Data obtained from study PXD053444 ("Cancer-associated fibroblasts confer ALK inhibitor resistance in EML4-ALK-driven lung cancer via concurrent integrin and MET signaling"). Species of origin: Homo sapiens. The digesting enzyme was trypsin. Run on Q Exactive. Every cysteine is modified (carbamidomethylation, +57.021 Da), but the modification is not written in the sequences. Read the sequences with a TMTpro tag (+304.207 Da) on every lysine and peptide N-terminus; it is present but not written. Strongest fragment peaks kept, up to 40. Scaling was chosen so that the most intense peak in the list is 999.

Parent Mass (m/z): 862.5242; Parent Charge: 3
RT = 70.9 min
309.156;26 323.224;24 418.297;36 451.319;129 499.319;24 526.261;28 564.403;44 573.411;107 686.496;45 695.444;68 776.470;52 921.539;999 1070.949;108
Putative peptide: LKPEYLQALPEMLK - fairly high
Modifications: only the fixed ones
Explained intensity: 79%
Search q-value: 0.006
Protein match: Glutathione S-transferase Mu 2 (GSTM2, P28161)
Protein positions: 123-136
Neutral mass: 2584.551 Da
Peak labels:
418.297  b1
451.319  y1
564.403  y2
695.444  y3
776.470  b8++
921.539  y5